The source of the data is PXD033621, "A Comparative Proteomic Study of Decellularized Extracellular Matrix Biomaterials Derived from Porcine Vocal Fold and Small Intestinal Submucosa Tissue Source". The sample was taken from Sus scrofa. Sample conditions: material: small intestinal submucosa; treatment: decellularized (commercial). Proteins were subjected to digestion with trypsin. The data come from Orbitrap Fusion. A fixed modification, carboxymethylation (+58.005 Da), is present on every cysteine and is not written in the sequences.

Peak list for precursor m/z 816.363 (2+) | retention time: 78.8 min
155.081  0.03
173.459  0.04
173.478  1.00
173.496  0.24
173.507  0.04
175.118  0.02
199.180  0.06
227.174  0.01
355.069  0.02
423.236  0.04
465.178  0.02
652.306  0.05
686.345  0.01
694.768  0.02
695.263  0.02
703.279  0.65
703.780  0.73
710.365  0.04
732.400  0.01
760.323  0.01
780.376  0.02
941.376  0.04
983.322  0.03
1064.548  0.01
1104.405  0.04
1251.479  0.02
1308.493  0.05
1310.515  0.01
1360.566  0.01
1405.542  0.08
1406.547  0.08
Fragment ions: y1 +R 175.118, y3 +FT 423.236, y6 +GGD 652.306, y7 +Q 780.376, y8 +C 941.376, y9 +M[Dioxidation] 1104.405, y10 +F 1251.479, y11 +G 1308.493, y12 +P 1405.542, y12++ 703.279, b2 +II 227.174, y12-NH3++ 694.768, a2 199.180, PGFM[Dioxidation] internal 465.178, y12++ isotope 703.780, y12 isotope 1406.547
Putative peptide: IIPGFM[Dioxidation]CQGGDFTR (probable, 90%)
Explained intensity: 56%
Backbone bonds with an ion: 9 of 13
Residues the ladder does not order: G9-D11, F12-T13